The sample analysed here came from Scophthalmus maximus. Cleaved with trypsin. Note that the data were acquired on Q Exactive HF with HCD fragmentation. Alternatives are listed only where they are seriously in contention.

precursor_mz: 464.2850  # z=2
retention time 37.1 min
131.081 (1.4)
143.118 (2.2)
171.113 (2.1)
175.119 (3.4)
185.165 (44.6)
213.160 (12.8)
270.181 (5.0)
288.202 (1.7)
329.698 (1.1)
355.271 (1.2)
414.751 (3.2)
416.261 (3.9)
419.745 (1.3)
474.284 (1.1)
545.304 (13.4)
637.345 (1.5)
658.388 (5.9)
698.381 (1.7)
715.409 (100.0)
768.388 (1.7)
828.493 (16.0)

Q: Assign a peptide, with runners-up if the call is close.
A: VLGLEQLR (confidence 99%)

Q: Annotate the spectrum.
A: 143.118 is internal-LG-CO, 171.113 is internal-LG, 175.119 is y1, 185.165 is a2, 213.160 is b2, 270.181 is b3, 288.202 is y2, 329.698 is y5++, 414.751 is y7++, 416.261 is y3, 545.304 is y4, 658.388 is y5, 698.381 is y6-NH3, 715.409 is y6, 828.493 is y7

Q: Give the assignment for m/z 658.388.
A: That peak, m/z 658.388, is y5: the last 5 residues (LEQLR), charge 1+.

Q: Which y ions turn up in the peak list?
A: y1, y2, y3, y4, y5, y6 and y7.